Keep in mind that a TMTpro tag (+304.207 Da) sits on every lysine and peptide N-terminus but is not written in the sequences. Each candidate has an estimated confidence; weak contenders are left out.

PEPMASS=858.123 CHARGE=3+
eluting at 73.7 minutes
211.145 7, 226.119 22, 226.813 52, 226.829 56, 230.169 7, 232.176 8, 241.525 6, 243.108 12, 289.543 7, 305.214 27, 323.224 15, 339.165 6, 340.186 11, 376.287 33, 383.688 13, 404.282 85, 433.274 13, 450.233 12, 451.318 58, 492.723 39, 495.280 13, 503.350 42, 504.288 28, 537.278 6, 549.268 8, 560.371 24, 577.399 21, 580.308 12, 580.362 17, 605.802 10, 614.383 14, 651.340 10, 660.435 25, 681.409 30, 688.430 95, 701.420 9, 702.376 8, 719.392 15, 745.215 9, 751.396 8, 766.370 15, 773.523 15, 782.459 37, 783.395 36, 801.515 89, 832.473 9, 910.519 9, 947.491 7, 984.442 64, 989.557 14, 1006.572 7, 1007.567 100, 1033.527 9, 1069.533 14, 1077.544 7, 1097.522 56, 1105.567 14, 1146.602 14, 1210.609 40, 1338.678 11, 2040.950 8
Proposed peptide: QM[Oxidation]ADW[Dioxidation]LIQNIPQTTEK
Certainty: 90%
Calculated mass: 2571.3500 Da
Backbone bonds with an ion: 14 of 15
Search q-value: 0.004
Observed mass: 2571.347 Da
Order not shown by the fragments: N9-I10
Assignments: 305.214 (whole tag), 433.274 (b1), 451.318 (y1), 495.280 (y6-H2O(2+)), 504.288 (y6(2+)), 580.308 (b2), 580.362 (y2), 651.340 (b3), 681.409 (y3), 702.376 (b4-CH4SO), 766.370 (b4), 782.459 (y4), 910.519 (y5), 984.442 (b5), 989.557 (y6-H2O), 1007.567 (y6), 1033.527 (b6-CH4SO), 1069.533 (a6), 1097.522 (b6), 1210.609 (b7), 1338.678 (b8)

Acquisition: Digestion enzyme: trypsin. Data were collected on Orbitrap Fusion Lumos.